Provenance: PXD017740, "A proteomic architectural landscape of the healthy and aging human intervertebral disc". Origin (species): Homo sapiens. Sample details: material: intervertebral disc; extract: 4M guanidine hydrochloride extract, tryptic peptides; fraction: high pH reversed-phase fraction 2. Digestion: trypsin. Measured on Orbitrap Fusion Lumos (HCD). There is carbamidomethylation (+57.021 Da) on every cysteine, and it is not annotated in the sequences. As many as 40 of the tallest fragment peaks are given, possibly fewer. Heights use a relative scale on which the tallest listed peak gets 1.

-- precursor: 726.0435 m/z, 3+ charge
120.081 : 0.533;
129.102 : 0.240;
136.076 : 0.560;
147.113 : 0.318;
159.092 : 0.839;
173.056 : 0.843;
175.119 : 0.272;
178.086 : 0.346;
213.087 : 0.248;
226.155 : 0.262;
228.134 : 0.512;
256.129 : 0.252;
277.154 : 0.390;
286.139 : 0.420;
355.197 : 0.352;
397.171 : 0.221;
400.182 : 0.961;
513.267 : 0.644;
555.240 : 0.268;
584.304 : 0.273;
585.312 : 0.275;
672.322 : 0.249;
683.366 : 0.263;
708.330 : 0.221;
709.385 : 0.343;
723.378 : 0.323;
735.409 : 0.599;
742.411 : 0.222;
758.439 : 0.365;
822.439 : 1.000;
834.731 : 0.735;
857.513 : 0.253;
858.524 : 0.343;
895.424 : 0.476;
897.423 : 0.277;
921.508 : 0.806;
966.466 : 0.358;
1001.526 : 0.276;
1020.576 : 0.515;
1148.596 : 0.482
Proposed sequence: [Carbamyl]-EINLAPDSSSVVVSGLM[Oxidation]VATK, 90%
Chemical formula: C92H158N24O34S
Calculated mass: 2175.1093 Da
Share of listed intensity explained: 42%
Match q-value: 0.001
Protein match: Fibronectin (FN1, P02751)
Position in protein: 1858-1878
Taxon: Homo sapiens
Measured neutral mass: 2175.109 Da
Stretches of unproven order: P6-V11, G15-T20
Ions assigned:
* 129.10 = y1-H2O
* 147.11 = y1
* 173.06 = b1
* 286.14 = b2
* 400.18 = b3
* 513.27 = b4
* 584.30 = b5
* 735.41 = y7
* 758.44 = y8-CH4SO
* 822.44 = y8
* 857.51 = y9-CH4SO
* 921.51 = y9
* 1020.58 = y10